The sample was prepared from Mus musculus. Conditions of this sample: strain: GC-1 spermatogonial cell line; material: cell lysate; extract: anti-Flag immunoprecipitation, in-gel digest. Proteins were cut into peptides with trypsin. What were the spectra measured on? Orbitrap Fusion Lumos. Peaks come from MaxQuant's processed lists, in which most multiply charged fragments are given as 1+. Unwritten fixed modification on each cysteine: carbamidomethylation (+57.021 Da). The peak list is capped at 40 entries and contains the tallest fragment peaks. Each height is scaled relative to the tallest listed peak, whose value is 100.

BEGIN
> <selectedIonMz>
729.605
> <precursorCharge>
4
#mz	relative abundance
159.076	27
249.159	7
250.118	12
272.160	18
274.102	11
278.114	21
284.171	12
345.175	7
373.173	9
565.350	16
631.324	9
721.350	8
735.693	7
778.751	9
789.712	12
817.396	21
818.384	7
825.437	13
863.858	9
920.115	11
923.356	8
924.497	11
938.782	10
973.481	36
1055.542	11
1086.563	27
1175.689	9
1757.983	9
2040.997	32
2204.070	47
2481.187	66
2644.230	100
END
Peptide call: TGLYNYYDDEKEKLQMVEMPLAHK (0.99)
PTMs: none
Calculated monoisotopic mass: 2914.3881 Da
Explained intensity: 68%
Cleavages seen: 12 of 23
Organism: Mus musculus
Observed mass: 2914.391 Da
Residues whose order the peaks leave open: D8-Q15, E18-M19, P20-A22, H23-K24
Explained peaks:
b2	159.076
internal-YN-CO	250.118
b3	272.160
internal-YN	278.114
y2	284.171
internal-DEK	373.173
y5	565.350
y19 3+	789.712
y7	825.437
y8	924.497
y23 3+	938.782
y9	1055.542
y17	2040.997
y18	2204.070
y20	2481.187
y21	2644.230